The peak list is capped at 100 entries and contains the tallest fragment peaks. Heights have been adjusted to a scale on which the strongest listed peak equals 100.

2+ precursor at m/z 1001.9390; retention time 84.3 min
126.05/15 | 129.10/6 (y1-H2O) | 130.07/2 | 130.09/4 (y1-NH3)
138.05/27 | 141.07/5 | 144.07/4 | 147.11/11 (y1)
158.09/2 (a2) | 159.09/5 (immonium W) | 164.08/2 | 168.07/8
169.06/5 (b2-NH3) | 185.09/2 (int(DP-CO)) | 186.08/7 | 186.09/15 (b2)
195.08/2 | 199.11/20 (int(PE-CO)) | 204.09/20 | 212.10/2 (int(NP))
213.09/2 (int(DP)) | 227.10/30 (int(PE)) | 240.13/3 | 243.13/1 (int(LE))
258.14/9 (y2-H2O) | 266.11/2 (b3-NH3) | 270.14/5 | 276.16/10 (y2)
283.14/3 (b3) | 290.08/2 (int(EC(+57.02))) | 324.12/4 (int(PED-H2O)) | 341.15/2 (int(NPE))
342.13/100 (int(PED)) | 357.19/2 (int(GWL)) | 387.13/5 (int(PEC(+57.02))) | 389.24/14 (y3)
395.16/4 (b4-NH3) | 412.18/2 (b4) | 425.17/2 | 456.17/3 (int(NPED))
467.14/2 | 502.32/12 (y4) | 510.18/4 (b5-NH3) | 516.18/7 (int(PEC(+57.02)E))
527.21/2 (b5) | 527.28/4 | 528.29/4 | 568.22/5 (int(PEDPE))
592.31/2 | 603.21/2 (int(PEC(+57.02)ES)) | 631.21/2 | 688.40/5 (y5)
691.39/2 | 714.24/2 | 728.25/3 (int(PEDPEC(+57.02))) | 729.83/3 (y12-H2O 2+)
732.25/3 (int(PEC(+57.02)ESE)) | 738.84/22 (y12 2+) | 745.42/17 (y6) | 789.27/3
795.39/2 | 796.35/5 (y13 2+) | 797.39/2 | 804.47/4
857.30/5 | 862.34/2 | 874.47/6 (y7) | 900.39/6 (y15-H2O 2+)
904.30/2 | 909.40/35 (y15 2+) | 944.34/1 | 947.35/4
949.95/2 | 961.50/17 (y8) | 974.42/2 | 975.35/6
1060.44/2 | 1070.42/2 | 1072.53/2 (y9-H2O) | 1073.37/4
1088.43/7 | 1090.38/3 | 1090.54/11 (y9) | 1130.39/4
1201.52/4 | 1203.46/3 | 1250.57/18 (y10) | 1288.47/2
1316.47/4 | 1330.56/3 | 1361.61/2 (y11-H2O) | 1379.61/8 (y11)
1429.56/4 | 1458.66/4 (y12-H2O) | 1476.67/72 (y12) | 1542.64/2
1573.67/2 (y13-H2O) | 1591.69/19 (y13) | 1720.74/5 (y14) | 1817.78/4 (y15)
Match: ANPEDPEC(+57.02)ESEGWLLEK
Est. probability: 99%
Calculated monoisotopic mass: 2001.8626 Da | Precursor mass error: +0.4 ppm | Bonds covered: 15 of 16 | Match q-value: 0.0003 | Protein: Peripherin-2 (PRPH2, P17810) | Cleavage: one end was not made by the enzyme

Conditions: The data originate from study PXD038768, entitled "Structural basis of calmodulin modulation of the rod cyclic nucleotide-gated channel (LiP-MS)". Source species: Bos taurus. Conditions of this sample: material: rod outer segment membranes. Digestion enzyme: trypsin. Instrument: Orbitrap Exploris 480, HCD.